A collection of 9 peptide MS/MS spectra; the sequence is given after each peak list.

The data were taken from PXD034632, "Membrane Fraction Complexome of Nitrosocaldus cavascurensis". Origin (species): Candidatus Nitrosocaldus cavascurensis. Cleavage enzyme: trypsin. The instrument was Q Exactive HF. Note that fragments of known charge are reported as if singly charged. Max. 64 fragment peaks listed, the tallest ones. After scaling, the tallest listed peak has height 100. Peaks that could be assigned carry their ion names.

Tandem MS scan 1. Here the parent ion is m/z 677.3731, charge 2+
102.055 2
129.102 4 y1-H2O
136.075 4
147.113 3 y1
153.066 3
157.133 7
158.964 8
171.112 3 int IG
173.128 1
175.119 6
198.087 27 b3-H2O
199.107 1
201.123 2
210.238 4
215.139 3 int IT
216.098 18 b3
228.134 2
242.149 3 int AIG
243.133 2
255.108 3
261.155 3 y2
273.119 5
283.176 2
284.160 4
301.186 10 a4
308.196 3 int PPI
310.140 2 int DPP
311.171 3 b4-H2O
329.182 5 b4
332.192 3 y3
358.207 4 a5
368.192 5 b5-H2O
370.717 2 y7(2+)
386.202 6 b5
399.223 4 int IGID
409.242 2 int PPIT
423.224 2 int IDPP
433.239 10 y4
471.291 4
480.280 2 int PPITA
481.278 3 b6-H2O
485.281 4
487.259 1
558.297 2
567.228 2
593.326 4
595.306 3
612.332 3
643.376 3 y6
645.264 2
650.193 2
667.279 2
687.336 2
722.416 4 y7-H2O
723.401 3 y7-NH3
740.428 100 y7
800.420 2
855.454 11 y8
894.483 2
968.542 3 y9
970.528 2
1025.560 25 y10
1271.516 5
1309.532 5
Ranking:
1) GSAIGIDPPITANK | high, 99%

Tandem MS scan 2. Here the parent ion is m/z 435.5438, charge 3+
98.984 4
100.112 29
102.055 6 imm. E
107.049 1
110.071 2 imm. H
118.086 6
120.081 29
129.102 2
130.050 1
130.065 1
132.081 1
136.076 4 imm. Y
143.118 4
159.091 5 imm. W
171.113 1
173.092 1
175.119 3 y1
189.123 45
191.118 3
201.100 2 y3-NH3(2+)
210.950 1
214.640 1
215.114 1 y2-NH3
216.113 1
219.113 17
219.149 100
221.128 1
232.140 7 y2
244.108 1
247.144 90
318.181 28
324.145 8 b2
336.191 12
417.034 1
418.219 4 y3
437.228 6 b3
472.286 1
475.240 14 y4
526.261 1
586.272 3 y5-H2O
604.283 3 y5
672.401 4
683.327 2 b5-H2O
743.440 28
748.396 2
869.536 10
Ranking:
1) WHLYTEGWGR | fairly high, 90%

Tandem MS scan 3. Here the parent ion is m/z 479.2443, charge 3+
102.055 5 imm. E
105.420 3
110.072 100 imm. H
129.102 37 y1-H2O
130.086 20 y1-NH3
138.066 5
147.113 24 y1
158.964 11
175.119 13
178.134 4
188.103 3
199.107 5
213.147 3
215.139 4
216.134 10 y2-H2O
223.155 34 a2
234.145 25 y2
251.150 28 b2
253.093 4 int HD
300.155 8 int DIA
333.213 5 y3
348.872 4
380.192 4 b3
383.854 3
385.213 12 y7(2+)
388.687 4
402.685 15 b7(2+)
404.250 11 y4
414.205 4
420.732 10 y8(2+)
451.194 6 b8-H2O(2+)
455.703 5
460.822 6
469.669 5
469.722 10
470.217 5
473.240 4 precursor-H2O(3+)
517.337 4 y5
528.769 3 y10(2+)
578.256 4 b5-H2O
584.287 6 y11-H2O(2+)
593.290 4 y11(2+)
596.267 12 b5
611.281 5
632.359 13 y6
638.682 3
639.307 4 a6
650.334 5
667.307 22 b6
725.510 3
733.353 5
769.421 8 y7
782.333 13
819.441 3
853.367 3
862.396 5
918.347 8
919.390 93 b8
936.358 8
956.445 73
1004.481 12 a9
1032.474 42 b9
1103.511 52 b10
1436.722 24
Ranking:
1) HIESEAHDIAVSK | high, 99%

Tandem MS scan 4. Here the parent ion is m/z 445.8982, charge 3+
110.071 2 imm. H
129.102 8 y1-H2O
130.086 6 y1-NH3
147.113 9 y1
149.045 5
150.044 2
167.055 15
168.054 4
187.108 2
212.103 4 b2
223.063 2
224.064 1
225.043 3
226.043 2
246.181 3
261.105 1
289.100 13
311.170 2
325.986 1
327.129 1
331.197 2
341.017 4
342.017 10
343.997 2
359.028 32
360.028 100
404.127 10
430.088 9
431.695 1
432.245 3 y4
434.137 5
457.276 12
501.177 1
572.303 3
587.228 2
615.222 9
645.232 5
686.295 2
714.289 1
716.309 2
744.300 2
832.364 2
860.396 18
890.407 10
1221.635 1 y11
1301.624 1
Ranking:
1) NPQGLAWHPTSK | fairly high, 90%

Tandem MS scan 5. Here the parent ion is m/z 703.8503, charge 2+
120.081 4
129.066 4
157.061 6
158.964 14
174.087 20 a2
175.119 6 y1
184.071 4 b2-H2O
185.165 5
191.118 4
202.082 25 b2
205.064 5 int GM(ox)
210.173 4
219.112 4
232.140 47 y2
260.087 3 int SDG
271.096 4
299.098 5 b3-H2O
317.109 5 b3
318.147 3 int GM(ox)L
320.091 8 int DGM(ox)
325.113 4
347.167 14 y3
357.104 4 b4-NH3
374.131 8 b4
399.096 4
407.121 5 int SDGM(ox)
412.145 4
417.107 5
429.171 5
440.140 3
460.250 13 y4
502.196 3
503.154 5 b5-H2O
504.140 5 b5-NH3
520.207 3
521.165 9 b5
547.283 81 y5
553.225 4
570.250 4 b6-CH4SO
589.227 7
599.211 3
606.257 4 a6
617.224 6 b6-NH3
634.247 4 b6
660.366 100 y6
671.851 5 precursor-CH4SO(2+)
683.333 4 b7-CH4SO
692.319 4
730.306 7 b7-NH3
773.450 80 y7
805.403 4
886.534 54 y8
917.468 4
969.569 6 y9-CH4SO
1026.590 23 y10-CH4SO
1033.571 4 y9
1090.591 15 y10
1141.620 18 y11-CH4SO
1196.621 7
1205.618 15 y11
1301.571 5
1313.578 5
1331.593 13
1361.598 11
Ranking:
1) NSDGM(ox)LLLSLDGR | high, 99%

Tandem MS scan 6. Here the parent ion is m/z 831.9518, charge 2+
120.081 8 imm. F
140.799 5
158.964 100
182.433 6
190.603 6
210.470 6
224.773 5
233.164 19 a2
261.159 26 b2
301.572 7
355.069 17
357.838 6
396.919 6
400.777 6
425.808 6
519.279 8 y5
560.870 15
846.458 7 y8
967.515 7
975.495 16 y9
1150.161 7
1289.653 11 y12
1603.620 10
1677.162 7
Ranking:
1) IFITNVEDIVDIGSK | fairly high, 90%

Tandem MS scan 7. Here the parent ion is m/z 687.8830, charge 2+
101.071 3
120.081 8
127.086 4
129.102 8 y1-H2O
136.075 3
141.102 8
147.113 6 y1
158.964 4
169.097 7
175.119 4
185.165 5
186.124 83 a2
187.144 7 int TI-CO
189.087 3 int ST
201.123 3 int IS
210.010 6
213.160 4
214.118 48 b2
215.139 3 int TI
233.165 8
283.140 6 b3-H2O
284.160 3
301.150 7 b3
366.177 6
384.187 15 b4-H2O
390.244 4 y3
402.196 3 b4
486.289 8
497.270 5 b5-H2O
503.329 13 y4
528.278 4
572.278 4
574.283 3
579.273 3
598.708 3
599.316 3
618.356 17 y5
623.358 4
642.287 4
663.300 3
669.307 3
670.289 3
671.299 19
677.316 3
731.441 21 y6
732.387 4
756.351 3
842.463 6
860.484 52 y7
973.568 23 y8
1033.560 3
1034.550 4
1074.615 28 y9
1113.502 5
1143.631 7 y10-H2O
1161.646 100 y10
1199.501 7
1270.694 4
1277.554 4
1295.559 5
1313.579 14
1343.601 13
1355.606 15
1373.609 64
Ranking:
1) NVSTIEIDISRK | high, 99%

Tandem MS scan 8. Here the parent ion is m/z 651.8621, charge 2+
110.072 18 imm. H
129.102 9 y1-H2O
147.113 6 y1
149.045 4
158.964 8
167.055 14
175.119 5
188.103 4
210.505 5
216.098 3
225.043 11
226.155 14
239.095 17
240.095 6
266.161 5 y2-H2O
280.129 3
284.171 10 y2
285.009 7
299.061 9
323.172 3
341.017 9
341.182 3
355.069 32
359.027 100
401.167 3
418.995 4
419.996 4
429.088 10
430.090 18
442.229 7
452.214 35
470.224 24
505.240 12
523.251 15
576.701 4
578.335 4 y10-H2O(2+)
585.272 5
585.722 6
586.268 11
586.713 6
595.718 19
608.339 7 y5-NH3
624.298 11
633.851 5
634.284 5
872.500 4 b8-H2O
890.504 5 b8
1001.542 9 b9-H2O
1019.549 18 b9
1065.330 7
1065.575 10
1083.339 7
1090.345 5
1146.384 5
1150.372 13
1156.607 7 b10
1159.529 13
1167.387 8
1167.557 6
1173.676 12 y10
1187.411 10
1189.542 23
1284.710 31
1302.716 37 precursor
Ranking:
1) EPTPRPVIEHK | fairly high, 90%

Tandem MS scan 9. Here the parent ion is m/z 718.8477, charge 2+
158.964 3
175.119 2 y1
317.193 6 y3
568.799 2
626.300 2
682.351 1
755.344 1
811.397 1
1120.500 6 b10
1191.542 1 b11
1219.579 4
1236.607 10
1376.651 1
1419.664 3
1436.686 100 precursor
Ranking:
1) AMTGKEIMEEAAR | fairly high, 90%